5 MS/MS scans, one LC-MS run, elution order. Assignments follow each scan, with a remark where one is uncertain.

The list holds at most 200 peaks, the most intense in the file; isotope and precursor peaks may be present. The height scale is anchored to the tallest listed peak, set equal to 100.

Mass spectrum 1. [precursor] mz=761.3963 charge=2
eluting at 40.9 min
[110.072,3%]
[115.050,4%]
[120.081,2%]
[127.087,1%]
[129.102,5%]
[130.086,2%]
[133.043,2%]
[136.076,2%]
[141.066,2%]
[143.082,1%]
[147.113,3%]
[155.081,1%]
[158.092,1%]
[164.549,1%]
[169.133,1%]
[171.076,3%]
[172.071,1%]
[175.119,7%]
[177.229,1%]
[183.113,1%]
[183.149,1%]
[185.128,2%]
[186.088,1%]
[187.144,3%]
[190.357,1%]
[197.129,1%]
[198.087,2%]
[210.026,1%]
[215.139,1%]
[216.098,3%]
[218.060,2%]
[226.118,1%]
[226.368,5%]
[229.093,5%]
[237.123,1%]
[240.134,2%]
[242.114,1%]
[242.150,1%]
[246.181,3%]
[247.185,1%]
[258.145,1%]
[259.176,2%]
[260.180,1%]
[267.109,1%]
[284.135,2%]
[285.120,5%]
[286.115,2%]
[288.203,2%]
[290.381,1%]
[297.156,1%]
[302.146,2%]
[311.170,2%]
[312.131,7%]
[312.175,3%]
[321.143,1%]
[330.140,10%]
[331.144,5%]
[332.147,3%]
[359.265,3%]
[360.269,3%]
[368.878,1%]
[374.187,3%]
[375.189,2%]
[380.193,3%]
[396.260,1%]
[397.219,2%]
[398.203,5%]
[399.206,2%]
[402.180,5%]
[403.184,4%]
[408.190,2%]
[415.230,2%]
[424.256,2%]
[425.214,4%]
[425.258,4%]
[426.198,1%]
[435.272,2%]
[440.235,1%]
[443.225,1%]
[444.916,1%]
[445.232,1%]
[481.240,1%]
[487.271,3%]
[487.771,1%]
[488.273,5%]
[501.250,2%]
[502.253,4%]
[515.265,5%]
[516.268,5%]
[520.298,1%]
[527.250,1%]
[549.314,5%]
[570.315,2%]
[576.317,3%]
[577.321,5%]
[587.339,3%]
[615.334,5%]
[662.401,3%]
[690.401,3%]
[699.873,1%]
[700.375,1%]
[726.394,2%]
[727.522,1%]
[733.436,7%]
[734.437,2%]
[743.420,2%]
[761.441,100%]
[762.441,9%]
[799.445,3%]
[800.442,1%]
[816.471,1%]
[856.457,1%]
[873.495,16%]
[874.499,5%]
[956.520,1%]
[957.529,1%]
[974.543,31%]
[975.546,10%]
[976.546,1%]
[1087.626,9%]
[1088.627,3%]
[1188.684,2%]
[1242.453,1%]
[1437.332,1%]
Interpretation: GGNTLTGM[Carbamidomethyl]ALNFIR (doubtful, 25%)
Measured neutral mass: 1520.778 Da
Peak assignments: 115.050: b2, 120.081: immonium F, 158.092: y1-NH3, 175.119: y1, 229.093: b3, 288.203: y2, 302.146: a4, 312.131: b4-H2O, 330.140: b4, 331.144: b4 13C, 415.230: a5, 425.214: b5-H2O, 426.198: b5-NH3, 435.272: y3, 443.225: b5, 527.250: b6-NH3, 549.314: y4, 662.401: y5, 733.436: y6, 734.437: y6 13C

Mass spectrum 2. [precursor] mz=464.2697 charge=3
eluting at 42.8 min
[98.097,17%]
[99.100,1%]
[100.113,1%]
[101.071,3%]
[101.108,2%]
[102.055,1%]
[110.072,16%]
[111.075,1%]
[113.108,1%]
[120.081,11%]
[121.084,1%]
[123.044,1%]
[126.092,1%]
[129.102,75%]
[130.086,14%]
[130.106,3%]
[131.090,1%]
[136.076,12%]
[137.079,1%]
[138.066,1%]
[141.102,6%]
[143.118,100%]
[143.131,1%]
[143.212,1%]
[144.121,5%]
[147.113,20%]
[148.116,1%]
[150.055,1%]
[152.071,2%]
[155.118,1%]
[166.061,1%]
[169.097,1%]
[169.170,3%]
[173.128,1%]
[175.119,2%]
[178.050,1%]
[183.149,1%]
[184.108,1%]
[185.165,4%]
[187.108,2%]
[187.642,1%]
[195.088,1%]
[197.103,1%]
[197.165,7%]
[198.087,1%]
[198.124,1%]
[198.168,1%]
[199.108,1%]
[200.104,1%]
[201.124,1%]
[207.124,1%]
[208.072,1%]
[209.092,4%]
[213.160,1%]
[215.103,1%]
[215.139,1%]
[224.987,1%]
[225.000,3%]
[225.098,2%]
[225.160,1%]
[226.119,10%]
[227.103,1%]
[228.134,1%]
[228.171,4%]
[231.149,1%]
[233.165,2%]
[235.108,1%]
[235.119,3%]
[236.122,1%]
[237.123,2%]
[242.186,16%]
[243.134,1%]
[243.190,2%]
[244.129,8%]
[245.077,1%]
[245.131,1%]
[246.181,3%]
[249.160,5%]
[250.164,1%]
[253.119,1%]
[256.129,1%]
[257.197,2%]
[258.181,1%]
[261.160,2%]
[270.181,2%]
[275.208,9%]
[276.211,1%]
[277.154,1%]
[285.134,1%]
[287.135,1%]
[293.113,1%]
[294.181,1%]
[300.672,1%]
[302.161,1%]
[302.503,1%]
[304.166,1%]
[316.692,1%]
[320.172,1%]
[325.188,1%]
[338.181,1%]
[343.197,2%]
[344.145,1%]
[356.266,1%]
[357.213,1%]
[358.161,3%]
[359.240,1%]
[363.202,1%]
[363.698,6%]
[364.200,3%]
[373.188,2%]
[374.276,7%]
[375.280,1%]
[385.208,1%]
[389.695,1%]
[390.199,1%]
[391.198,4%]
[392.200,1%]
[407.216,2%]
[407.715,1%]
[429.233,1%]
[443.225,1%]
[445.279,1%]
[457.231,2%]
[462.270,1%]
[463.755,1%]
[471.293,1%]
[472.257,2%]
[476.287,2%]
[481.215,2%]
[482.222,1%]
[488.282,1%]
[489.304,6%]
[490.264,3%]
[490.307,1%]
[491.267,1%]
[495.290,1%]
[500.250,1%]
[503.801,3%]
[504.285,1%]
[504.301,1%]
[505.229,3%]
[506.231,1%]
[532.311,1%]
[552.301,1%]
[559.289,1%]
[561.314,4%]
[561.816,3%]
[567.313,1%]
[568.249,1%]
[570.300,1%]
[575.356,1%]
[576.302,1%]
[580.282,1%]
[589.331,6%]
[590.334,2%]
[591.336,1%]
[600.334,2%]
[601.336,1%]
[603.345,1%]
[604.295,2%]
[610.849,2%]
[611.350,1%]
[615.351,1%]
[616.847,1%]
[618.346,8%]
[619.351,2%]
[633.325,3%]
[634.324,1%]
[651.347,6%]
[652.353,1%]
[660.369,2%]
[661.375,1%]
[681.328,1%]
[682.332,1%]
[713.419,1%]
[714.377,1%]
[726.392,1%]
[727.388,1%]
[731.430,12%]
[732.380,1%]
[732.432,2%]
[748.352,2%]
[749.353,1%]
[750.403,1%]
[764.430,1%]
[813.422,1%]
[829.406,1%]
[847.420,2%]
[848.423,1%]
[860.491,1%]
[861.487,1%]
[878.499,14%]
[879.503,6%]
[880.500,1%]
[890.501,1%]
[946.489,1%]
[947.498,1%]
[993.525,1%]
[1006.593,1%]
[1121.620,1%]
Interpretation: [Carbamidomethyl]-LVDKFLEDVKK (fairly confident, 90%)
Molecular formula: C64H107N15O19; Error: +0.4 ppm; Intensity explained: 65%; Cleavages seen: 10 of 10; Measured neutral mass: 1389.787 Da
Peak assignments: 101.108: immonium K, 102.055: immonium E, 120.081: immonium F, 121.084: immonium F 13C, 129.102: y1-H2O, 130.086: y1-NH3, 130.106: y1-H2O 13C, 131.090: y1-NH3 13C, 143.118: a1, 144.121: a1 13C, 147.113: y1, 148.116: y1 13C, 187.108: internal-VD-CO, 187.642: y3²⁺, 215.103: internal-VD, 215.139: internal-LE-CO, 228.171: internal-VK, 233.165: internal-FL-CO, 242.186: a2, 243.134: internal-LE, 243.190: a2 13C, 244.129: internal-DK, 245.077: internal-ED, 245.131: internal-DK 13C, 257.197: y2-H2O, 258.181: y2-NH3, 261.160: internal-FL, 270.181: b2, 275.208: y2, 276.211: y2 13C, 300.672: y5-H2O²⁺, 343.197: internal-VDK, 344.145: internal-EDV, 356.266: y3-H2O, 357.213: a3, 358.161: internal-LED, 374.276: y3, 375.280: y3 13C, 385.208: b3, 390.199: internal-FLE, 391.198: internal-DKF, 392.200: internal-DKF 13C, 457.231: internal-LEDV, 471.293: y4-H2O, 489.304: y4, 490.264: internal-VDKF, 490.307: y4 13C, 491.267: internal-VDKF 13C, 495.290: b4-H2O, 503.801: y8²⁺, 504.285: internal-DKFL, 504.301: y8²⁺ 13C, 505.229: internal-FLED, 506.231: internal-FLED 13C, 561.314: y9²⁺, 561.816: y9²⁺ 13C, 600.334: y5-H2O, 601.336: y5-H2O 13C, 610.849: y10²⁺, 611.350: y10²⁺ 13C, 618.346: y5, 619.351: y5 13C, 660.369: b5, 661.375: b5 13C, 713.419: y6-H2O, 731.430: y6, 732.432: y6 13C, 860.491: y7-H2O, 861.487: y7-H2O 13C, 878.499: y7, 879.503: y7 13C, 880.500: y7 13C2, 1006.593: y8, 1121.620: y9

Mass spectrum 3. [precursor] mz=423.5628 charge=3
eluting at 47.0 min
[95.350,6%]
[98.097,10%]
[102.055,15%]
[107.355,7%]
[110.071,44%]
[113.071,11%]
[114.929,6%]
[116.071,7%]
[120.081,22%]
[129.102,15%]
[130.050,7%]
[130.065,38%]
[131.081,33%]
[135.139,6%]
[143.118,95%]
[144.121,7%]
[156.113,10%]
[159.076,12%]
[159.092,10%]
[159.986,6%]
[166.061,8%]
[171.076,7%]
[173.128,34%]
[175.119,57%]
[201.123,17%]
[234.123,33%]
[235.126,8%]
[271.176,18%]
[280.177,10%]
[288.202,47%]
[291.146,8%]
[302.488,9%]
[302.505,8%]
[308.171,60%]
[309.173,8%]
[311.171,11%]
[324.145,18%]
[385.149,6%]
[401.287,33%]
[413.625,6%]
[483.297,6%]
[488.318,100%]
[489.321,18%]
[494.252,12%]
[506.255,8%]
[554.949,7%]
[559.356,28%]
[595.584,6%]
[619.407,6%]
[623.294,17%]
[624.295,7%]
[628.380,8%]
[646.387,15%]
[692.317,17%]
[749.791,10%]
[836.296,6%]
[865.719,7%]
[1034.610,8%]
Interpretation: [Carbamidomethyl]-IHWESASLLR (tentative, 60%); IH[Carbamidomethyl]WESASLLR (doubtful, 15%)
Too few site-determining ions to place the modification firmly.
Measured neutral mass: 1267.667 Da
Peak assignments (first sequence): 102.055: immonium E, 110.071: immonium H, 131.081: internal-SA-CO, 143.118: a1, 144.121: a1 13C, 159.076: internal-SA, 159.092: immonium W, 173.128: internal-SL-CO, 175.119: y1, 201.123: internal-SL, 271.176: y2-NH3, 288.202: y2, 308.171: b2, 309.173: b2 13C, 324.145: internal-HW, 401.287: y3, 488.318: y4, 489.321: y4 13C, 494.252: b3, 559.356: y5, 623.294: b4, 624.295: b4 13C, 628.380: y6-H2O, 646.387: y6, 692.317: b5-H2O

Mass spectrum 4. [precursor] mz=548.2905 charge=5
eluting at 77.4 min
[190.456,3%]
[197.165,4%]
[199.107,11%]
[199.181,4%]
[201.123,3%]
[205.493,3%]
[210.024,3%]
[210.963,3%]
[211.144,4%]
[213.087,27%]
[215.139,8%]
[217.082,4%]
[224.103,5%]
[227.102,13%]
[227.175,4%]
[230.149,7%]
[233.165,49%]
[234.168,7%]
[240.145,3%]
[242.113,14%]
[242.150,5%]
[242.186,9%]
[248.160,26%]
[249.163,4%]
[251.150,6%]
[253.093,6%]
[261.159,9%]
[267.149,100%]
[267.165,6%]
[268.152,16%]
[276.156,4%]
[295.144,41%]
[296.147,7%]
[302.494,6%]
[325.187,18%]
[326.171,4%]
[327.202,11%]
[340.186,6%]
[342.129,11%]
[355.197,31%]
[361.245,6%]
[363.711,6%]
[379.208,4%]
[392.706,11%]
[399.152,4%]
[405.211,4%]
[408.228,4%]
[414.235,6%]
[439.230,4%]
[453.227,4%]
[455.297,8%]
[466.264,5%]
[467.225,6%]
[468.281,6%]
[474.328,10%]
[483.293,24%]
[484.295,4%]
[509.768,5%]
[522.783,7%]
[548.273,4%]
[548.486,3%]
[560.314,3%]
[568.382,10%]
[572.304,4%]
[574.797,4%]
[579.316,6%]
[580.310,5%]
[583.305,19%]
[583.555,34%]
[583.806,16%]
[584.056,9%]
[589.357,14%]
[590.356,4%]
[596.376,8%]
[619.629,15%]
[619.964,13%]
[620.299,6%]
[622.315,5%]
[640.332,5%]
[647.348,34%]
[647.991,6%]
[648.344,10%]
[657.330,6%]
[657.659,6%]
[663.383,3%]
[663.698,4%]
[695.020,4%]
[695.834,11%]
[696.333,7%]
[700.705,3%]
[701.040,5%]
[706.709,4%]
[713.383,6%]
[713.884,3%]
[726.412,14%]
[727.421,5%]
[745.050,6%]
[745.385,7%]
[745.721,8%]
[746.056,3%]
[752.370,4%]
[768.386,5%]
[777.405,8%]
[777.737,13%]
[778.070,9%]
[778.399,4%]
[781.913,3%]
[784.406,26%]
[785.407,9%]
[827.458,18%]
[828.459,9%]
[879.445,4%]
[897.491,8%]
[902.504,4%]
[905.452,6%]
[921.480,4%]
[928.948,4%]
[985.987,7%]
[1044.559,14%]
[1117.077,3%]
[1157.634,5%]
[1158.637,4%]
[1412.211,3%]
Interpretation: FFLPDEGKLQHLENELTHDIITK (confident, 99%)
Molecular formula: C125H193N31O38; Error: +1.4 ppm; Intensity explained: 39%; Cleavages seen: 13 of 22; Measured neutral mass: 2736.416 Da; Cleavage: one end was not made by the enzyme
Peak assignments: 230.149: y2-H2O, 248.160: y2, 249.163: y2 13C, 267.149: a2, 268.152: a2 13C, 295.144: b2, 296.147: b2 13C, 326.171: internal-LPD, 342.129: internal-PDE, 355.197: y6-NH3²⁺, 361.245: y3, 363.711: y6²⁺, 379.208: internal-LQH, 399.152: internal-PDEG, 408.228: b3, 414.235: y7²⁺, 467.225: internal-LTHD, 474.328: y4, 589.357: y5, 590.356: y5 13C, 640.332: internal-PDEGKL, 663.698: y17³⁺, 706.709: y18³⁺, 713.383: b12²⁺, 713.884: b12²⁺ 13C, 726.412: y6, 727.421: y6 13C, 745.050: y19³⁺, 745.385: y19³⁺ 13C, 745.721: y19³⁺ 13C2, 746.056: y19³⁺ 13C3, 777.405: y20³⁺, 777.737: y20³⁺ 13C, 778.070: y20³⁺ 13C2, 778.399: y20³⁺ 13C3, 781.913: y13²⁺, 827.458: y7, 828.459: y7 13C, 1117.077: y19²⁺

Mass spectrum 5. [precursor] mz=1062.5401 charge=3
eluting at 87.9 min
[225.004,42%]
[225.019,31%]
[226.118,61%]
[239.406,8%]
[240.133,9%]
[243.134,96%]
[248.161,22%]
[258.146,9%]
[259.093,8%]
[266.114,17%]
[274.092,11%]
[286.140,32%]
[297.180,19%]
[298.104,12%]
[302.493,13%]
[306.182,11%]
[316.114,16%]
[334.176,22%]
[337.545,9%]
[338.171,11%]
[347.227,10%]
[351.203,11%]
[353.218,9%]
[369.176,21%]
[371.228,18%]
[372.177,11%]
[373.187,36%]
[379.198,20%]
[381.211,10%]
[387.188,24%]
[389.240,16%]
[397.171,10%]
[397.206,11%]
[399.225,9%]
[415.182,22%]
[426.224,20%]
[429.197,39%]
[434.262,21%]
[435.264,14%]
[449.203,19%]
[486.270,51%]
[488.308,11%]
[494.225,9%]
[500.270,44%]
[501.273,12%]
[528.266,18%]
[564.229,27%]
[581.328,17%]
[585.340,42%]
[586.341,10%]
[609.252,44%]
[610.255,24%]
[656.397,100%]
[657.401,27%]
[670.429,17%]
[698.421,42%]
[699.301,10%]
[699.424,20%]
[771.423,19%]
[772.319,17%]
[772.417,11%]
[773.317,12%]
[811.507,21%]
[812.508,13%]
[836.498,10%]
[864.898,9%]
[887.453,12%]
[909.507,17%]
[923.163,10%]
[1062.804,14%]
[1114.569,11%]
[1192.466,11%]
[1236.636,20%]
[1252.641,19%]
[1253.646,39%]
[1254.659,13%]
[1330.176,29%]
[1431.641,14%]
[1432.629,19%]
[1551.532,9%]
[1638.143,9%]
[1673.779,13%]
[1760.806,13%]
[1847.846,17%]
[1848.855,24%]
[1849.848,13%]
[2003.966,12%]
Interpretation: IEEGVPQFLVLISSGK[Carbamidomethyl]SDDEVDDPAVELK (doubtful, 35%)
Measured neutral mass: 3184.598 Da
Peak assignments: 243.134: b2, 286.140: internal-EGV, 298.104: internal-EEG-H2O, 316.114: internal-EEG, 371.228: y3-H2O, 372.177: b3, 373.187: internal-PQF, 389.240: y3, 397.206: internal-PAVE, 415.182: internal-EEGV, 429.197: b4, 486.270: internal-PQFL, 488.308: y4, 500.270: a5, 501.273: a5 13C, 528.266: b5, 585.340: internal-PQFLV, 586.341: internal-PQFLV 13C, 656.397: y6, 657.401: y6 13C, 698.421: internal-PQFLVL, 699.424: internal-PQFLVL 13C, 771.423: y7, 1114.569: y10, 1431.641: y13, 1673.779: y15, 1760.806: y16, 1847.846: y17, 1848.855: y17 13C, 1849.848: y17 13C2

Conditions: The sample was taken from Homo sapiens. Experimental condition: material: Achilles tendon biopsy; clinical group: acute Achilles tendon rupture; method: C18 nanoLC, Q Exactive HF, data-dependent HCD. The proteins were cleaved with trypsin. For these spectra the fragmentation method was HCD.